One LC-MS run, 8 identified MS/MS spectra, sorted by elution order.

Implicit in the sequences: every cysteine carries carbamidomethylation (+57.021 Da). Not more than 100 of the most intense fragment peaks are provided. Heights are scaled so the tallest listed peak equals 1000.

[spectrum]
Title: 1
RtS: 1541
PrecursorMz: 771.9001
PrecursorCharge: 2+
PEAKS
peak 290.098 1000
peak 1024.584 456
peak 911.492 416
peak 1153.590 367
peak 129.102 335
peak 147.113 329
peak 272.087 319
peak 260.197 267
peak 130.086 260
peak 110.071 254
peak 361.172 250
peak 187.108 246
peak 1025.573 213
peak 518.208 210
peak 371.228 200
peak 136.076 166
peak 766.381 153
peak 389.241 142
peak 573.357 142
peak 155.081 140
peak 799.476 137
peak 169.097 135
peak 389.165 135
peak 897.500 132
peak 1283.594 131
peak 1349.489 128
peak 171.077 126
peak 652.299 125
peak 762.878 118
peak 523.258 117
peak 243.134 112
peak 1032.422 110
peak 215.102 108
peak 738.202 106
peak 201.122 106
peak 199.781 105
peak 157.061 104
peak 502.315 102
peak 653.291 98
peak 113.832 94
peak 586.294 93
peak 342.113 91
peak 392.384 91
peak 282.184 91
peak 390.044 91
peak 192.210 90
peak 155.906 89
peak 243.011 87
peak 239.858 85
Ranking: {"SSDVELSNHAIELK picked at isotope +1": "99%"}
Formula: C65H108N18O25; Backbone bonds with an ion: 9 of 13; Taxon: Anaerostipes caccae
Fragment assignments: b3 290.098; y9 1024.584; y8 911.492; y1-H2O 129.102; y1 147.113; b3-H2O 272.087; y2 260.197; y1-NH3 130.086; immonium H 110.071; a4 361.172; int(DV-CO) 187.108; b5 518.208; y3-H2O 371.228; y3 389.241; y5 573.357; b4 389.165; precursor-NH3++ 762.878; int(EL) 243.134; int(DV) 215.102; int(LS) 201.122; b2-H2O 157.061; y4 502.315

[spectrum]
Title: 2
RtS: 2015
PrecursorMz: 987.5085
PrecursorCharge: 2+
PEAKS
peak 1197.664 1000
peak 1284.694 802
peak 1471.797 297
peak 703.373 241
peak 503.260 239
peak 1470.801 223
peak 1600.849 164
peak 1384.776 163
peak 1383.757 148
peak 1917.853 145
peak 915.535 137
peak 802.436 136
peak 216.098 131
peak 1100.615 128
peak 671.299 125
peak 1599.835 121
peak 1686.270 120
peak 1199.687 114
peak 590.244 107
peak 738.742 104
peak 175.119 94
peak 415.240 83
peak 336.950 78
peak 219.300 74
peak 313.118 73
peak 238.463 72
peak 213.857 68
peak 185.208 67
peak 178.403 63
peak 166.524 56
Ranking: {"NTGTESVSPGQIVTVNVDR picked at isotope +1": "99%"}
Formula: C81H137N25O32; Backbone bonds with an ion: 12 of 18; Taxon: Anaerostipes caccae
Fragment assignments: y11 1197.664; y12 1284.694; y14 isotope 1471.797; y6 703.373; y4 503.260; y14 1470.801; y15 isotope 1600.849; y13 1383.757; y8 915.535; y7 802.436; b2 216.098; y10 1100.615; b7-H2O 671.299; y15 1599.835; b6 590.244; y1 175.119

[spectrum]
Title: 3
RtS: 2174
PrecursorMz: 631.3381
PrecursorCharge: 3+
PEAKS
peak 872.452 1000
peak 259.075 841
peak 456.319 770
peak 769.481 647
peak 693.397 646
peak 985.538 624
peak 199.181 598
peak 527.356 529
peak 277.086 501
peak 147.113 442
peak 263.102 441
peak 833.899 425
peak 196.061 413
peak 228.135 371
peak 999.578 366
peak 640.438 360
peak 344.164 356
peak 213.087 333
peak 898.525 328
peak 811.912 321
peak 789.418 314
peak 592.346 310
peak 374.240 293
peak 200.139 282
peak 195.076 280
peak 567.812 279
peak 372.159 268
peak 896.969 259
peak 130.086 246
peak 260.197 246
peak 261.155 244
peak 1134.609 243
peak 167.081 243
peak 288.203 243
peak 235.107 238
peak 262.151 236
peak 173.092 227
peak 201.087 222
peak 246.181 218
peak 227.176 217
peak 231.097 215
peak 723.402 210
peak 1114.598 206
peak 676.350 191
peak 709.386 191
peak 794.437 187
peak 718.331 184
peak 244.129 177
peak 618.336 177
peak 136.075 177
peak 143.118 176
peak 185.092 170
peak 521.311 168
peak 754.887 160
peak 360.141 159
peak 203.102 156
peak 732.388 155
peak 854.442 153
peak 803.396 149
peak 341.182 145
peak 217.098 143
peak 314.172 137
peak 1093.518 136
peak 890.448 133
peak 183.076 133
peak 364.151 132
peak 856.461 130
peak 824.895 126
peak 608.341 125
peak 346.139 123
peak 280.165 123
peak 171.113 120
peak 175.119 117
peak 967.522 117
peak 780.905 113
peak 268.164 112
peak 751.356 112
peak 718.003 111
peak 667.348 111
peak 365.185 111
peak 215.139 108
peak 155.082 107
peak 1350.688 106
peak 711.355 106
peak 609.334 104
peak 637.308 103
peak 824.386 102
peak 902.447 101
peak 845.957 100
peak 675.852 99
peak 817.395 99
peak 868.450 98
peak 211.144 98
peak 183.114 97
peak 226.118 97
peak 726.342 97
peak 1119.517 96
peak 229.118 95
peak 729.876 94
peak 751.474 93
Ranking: {"EAINIDTPDKATGGFTLK picked at isotope +1": "99%"}
Formula: C83H135N21O29; Backbone bonds with an ion: 11 of 17; Taxon: Anaerostipes caccae
Fragment assignments: y17-H2O++ 872.452; y1 147.113; y15++ 789.418; y11++ 567.812; y1-NH3 130.086; y2 260.197; y11 1134.609; a2 173.092; b2 201.087; y7 723.402; y13++ isotope 676.350; y8 794.437; y12++ 618.336; y14++ 732.388; b8 854.442; int(PDK) 341.182; b3 314.172; b2-H2O 183.076; y15-NH3++ 780.905; y13-NH3++ 667.348; y13 1350.688; y12-H2O++ 609.334; y16++ 845.957; y13++ 675.852

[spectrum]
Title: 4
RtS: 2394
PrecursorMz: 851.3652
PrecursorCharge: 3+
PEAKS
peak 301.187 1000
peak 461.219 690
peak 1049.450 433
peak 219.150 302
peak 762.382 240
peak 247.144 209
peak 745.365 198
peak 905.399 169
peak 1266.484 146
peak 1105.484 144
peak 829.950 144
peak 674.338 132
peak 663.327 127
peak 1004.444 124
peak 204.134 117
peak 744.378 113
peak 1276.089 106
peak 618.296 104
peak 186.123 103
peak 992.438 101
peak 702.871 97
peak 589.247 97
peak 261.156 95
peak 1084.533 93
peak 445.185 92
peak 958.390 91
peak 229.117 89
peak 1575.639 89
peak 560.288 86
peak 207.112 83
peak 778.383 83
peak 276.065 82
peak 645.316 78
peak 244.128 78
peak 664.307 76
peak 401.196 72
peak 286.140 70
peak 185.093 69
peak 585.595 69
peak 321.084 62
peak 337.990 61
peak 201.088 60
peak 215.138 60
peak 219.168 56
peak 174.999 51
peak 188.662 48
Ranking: {"FVM(ox)TTTVLDCTGCGSCANVCPGK picked at isotope +1": "99%"}
Formula: C102H167N29O37S5; Backbone bonds with an ion: 10 of 22; Taxon: Anaerostipes caccae
Fragment assignments: y3 301.187; y4 461.219; y10 1049.450; a2 219.150; b2 247.144; y7 745.365; y8 905.399; y6 674.338; y2 204.134; y2-H2O 186.123; y9 992.438; int(CANV) 445.185; int(LD) 229.117; y5 560.288; b7-H2O 778.383; int(DC) 276.065

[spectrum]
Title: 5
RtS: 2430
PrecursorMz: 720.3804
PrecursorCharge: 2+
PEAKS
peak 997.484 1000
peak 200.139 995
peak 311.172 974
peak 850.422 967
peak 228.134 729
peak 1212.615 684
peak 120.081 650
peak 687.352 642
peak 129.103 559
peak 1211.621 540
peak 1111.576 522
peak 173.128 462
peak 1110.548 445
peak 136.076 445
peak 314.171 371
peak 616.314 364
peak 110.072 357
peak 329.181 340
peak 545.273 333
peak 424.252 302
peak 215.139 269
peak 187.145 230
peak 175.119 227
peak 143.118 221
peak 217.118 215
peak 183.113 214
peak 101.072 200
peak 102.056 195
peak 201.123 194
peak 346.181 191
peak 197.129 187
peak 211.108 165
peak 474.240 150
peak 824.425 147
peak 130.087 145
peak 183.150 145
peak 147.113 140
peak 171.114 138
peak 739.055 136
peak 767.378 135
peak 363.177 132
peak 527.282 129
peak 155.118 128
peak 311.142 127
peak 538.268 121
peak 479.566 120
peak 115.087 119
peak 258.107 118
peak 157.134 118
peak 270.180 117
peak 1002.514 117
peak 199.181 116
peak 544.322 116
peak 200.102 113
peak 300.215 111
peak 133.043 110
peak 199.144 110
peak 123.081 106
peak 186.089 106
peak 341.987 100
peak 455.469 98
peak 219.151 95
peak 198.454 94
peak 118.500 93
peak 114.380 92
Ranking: {"NLTLFYAAAQGNR picked at isotope +1": "99%"}
Formula: C64H99N19O19; Backbone bonds with an ion: 10 of 12; Taxon: Anaerostipes caccae
Fragment assignments: y9 997.484; a2 200.139; b3-H2O 311.172; y8 850.422; b2 228.134; y11 isotope 1212.615; immonium F 120.081; y7 687.352; y11 1211.621; y10 1110.548; immonium Y 136.076; y6 616.314; b3 329.181; y5 545.273; b4-H2O 424.252; int(LT) 215.139; int(LT-CO) 187.145; y1 175.119; immonium Q 101.072; y3 346.181; int(LT-H2O) 197.129; b2-NH3 211.108; y4 474.240; int(AQ) 200.102

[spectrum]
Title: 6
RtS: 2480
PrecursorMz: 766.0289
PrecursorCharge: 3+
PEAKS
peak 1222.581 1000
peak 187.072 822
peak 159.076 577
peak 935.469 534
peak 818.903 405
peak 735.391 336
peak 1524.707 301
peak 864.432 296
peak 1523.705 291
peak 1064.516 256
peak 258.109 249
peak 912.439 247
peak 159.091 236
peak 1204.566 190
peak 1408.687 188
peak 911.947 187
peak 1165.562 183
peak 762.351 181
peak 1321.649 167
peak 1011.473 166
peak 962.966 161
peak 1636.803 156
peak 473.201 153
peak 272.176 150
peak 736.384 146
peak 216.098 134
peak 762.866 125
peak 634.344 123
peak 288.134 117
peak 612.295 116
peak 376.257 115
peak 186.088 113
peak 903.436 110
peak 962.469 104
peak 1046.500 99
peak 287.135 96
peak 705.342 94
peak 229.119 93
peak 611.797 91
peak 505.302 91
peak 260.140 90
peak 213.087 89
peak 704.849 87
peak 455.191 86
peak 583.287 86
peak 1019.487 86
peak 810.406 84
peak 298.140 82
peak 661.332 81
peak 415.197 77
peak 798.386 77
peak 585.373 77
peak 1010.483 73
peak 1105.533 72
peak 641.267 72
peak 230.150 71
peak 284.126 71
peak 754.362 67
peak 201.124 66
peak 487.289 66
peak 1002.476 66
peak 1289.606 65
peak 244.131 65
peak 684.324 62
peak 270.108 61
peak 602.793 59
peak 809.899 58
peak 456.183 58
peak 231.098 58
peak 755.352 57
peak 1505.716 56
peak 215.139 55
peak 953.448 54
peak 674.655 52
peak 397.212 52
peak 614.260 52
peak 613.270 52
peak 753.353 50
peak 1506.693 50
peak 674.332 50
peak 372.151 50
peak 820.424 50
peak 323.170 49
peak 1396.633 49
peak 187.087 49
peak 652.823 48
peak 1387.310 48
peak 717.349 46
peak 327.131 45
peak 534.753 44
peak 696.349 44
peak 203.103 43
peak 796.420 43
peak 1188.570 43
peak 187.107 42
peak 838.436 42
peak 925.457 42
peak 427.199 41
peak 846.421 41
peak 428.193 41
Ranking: {"DAANTWLDSVGTEAETEETKK picked at isotope +1": "99%"}
Formula: C96H151N25O40; Backbone bonds with an ion: 17 of 20; Taxon: Anaerostipes caccae
Fragment assignments: y11 1222.581; b2 187.072; a2 159.076; y8 935.469; y15++ 818.903; y6 735.391; y14 isotope 1524.707; y7 864.432; y14 1523.705; y9 1064.516; b3 258.109; immonium W 159.091; y11-H2O 1204.566; y13 1408.687; y16++ 911.947; y10 1165.562; y14++ 762.351; y12 1321.649; y17++ isotope 962.966; y15 1636.803; b5 473.201; int(NT) 216.098; y5 634.344; int(TW) 288.134; y11++ isotope 612.295; y3 376.257; int(AN) 186.088; y16-NH3++ 903.436; y17++ 962.469; y9-H2O 1046.500; int(ANT) 287.135; int(LD) 229.119; y11++ 611.797; y4 505.302; int(TW-CO) 260.140; int(TE-H2O) 213.087; y13++ 704.849; b5-H2O 455.191; y10++ 583.287; y18++ 1019.487; y15-H2O++ isotope 810.406; y12++ 661.332; int(WLD) 415.197; y18-H2O++ 1010.483; b6-H2O 641.267; int(TK) 230.150; b7-H2O 754.362; int(LD-CO) 201.124; y4-H2O 487.289; int(SVG) 244.131; y11-H2O++ 602.793; y15-H2O++ 809.899; int(TE) 231.098; y14-H2O 1505.716; y17-H2O++ 953.448; y14-H2O++ 753.353; y14-NH3 1506.693; b4 372.151; y12-NH3++ 652.823; int(TE-CO) 203.103; int(SV) 187.107; y7-H2O 846.421

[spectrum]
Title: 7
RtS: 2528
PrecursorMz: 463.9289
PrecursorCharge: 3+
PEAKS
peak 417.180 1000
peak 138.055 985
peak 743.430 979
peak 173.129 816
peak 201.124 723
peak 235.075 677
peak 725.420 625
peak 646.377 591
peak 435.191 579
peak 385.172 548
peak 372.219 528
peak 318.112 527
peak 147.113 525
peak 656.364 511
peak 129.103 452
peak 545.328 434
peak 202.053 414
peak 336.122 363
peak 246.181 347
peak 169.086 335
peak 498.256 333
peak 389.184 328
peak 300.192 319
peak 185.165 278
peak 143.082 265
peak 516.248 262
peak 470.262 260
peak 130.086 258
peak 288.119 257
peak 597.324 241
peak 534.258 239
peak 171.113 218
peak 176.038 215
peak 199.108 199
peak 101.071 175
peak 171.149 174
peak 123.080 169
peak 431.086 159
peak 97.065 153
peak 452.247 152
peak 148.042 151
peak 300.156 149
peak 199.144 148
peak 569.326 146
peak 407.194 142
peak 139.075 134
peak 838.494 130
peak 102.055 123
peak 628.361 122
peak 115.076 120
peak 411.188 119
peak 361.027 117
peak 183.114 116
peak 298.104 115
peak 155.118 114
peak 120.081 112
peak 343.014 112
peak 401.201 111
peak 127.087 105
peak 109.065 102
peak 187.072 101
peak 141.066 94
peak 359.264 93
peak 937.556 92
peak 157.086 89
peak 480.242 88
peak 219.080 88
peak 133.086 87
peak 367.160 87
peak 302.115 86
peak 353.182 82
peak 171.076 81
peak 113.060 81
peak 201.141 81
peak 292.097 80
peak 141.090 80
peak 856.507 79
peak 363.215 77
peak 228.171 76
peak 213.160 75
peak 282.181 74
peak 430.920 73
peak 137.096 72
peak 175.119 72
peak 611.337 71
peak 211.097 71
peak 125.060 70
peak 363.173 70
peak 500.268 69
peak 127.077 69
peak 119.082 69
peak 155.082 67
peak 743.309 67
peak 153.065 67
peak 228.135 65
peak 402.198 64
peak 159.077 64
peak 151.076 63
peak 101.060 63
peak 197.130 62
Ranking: {"AM(diox)TVVLPTGEIVK": "85%"}
Formula: C61H108N14O20S; Precursor mass error: +4.6 ppm; Backbone bonds with an ion: 10 of 12; Taxon: Anaerostipes caccae
Fragment assignments: b4-H2O 417.180; y7 743.430; b2 235.075; y7-H2O 725.420; y6 646.377; b4 435.191; int(PTGE) 385.172; y7++ 372.219; b3-H2O 318.112; y1 147.113; y1-H2O 129.103; y5 545.328; b3 336.122; y2 246.181; int(PTGEI) 498.256; int(TVV) 300.192; b5-H2O 516.248; y1-NH3 130.086; int(TGE) 288.119; int(PTGEIV) 597.324; b5 534.258; int(GEI) 300.156; a4 407.194; immonium E 102.055; y6-H2O 628.361; int(TGEI) 401.201; y3 359.264; y8 856.507; y7-H2O++ 363.215; y2-H2O 228.171; int(TVV-H2O) 282.181

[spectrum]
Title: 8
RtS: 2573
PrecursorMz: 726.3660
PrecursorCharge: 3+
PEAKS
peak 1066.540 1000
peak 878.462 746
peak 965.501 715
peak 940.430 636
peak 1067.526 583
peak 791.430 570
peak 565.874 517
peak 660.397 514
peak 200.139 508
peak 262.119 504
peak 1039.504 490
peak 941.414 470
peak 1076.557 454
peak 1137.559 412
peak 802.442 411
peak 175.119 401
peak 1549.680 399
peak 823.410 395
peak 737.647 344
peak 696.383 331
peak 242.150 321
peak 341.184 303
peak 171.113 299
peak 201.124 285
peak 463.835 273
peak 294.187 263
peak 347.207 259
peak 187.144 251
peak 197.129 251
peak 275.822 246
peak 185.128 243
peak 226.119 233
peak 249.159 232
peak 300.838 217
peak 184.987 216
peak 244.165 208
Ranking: {"FKTFGCGAAVATSSMATELVK picked at isotope +1": "90%"}
Formula: C95H154N24O30S2; Backbone bonds with an ion: 7 of 20; Taxon: Anaerostipes caccae
Fragment assignments: y10 1066.540; y8 878.462; y9 965.501; b9 940.430; y7 791.430; y6 660.397; b10 1039.504; int(AAV) 242.150

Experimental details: The study's record names Anaerostipes caccae and Pseudoramibacter alactolyticus. Conditions of this sample: material: cells; time: mid-exponential phase. The digest was prepared with trypsin. Which instrument and fragmentation? Q Exactive and HCD.